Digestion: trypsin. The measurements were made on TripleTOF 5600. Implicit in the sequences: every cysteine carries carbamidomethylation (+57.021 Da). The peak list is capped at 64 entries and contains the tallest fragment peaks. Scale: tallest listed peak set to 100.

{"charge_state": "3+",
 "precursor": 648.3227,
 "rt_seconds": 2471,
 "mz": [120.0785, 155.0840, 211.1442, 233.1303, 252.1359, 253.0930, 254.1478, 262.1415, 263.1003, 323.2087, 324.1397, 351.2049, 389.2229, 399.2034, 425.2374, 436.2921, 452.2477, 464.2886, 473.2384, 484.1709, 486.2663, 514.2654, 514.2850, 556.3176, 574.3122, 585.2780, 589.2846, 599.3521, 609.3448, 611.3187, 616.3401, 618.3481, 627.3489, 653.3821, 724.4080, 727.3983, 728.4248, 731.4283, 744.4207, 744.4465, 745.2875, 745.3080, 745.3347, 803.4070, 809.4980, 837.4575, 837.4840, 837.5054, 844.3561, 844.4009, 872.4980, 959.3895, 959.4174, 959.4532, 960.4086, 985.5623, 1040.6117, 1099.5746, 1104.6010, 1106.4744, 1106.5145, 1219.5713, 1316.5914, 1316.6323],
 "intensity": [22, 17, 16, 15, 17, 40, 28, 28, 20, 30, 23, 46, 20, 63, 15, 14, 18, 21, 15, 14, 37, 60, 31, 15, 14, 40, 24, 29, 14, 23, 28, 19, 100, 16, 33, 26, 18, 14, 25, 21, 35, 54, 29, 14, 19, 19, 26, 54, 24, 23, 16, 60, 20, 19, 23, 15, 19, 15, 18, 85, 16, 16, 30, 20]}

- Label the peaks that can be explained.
  imm. F 120.0785
b2+ 211.1442
int(PGP) 252.1359
int(GPV) 254.1478
y2+ 262.1415
int(PGPV) 351.2049
y3+ 399.2034
a5+ 436.2921
b5+ 464.2886
int(PIFD) 473.2384
int(CWH) 484.1709
int(PGPVY) 514.2654
y4+ 585.2780
a6+ 599.3521
b6-H2O+ 609.3448
int(PGPVYP) 611.3187
b6+ 627.3489
b7+ 724.4080
y5+ 745.3080
a8+ 809.4980
b8+ 837.4840
y6+ 844.3561
y7+ 959.4174
y7+ 13C 960.4086
b10+ 1099.5746
y8+ 1106.4744
y9+ 1219.5713
y10+ 1316.5914

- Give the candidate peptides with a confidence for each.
    LPGPVYPIFDVCWHDK	99%

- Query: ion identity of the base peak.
  At m/z 627.3489 the ion is b6+, which denotes the first 6 residues (LPGPVY), charge 1+.